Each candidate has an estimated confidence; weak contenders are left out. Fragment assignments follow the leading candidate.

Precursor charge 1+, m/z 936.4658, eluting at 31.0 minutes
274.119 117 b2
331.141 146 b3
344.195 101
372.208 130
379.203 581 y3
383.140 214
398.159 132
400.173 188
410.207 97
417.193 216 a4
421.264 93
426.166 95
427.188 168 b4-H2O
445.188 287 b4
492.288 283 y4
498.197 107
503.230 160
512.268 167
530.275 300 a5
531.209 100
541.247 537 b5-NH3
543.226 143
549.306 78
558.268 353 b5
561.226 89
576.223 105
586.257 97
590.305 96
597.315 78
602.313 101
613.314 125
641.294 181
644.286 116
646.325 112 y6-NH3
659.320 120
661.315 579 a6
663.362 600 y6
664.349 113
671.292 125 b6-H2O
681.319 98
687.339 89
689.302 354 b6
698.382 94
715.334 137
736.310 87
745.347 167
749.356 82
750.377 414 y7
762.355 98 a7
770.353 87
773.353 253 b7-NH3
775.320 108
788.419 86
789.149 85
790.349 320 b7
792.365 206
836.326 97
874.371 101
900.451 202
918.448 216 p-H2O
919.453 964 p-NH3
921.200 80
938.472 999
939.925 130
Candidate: WSGNIMTK
Match probability: 0.99
Modifications: none
Mass error: +5.4 ppm
Backbone bonds with an ion: 7 of 7
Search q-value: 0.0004
Protein: Endogenous retrovirus group 3 member 1 Env polyprotein (ERV3-1, Q14264)
Protein positions: 36-43
Measured neutral mass: 935.459 Da
Residues the ladder does not order: none

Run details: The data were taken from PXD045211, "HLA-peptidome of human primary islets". Derived from Homo sapiens. Sample conditions: material: pancreatic islets; clinical group: non-diabetic donor; treatment: none (untreated); extract: HLA class I-bound peptides (W6/32 immunoprecipitation). The spectra come from peptides that were not subjected to protease digestion. Acquisition was done on timsTOF SCP.